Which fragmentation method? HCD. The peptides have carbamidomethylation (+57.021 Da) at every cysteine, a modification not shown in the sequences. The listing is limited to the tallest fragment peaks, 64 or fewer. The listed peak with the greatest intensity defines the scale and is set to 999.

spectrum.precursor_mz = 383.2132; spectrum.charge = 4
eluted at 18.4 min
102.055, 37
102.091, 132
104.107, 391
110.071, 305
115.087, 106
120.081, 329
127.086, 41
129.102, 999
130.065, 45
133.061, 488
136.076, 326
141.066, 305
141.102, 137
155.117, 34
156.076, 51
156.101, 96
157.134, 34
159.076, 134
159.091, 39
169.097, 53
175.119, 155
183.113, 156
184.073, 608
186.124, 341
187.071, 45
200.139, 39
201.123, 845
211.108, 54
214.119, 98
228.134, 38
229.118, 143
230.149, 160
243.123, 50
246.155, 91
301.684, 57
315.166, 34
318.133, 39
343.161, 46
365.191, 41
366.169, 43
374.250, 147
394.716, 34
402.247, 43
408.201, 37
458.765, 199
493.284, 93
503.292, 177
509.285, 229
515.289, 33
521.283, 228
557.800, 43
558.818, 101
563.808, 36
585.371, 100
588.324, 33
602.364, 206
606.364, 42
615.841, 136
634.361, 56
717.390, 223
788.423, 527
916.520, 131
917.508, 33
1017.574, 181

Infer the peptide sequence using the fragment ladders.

The precursor m/z of 383.2132 at charge 4+ translates to a neutral mass of 1528.824 Da.

y ions read from the C-terminal end; the starting point is water plus a proton (19.018):
y1 175.119: +156.101 = R
y2 246.155: +71.036 = A
y3 374.250: +128.095 = K
y4 503.292: +129.042 = E
y5 602.364: +99.072 = V
y6 717.390: +115.026 = D
y7 788.423: +71.033 = A
y8 916.520: +128.097 = K
y9 1017.574: +101.054 = T
Between the last y ion and the whole peptide (MH+): 512.26 = a stretch of undetermined residues

Sequence with mass gaps: {512.26}TKADVEKAR.

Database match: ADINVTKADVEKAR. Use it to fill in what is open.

- ADINV: calculated 512.259, observed 512.26
Whole peptide: calculated 1528.821 Da, measured 1528.824.

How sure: 0.99
Ions assigned: y1 = 175.119 | y2 = 246.155 | y3 = 374.250 | y4 = 503.292 | y5 = 602.364 | y5^2+ = 301.684 | y6 = 717.390 | y7 = 788.423 | y7^2+ = 394.716 | y8 = 916.520 | y8^2+ = 458.765 | y9 = 1017.574 | y9^2+ = 509.285 | y10^2+ = 558.818 | y11^2+ = 615.841 | b2 = 187.071 | a2 = 159.076 | internal NVT = 315.166 | internal DIN = 343.161 | immonium E = 102.055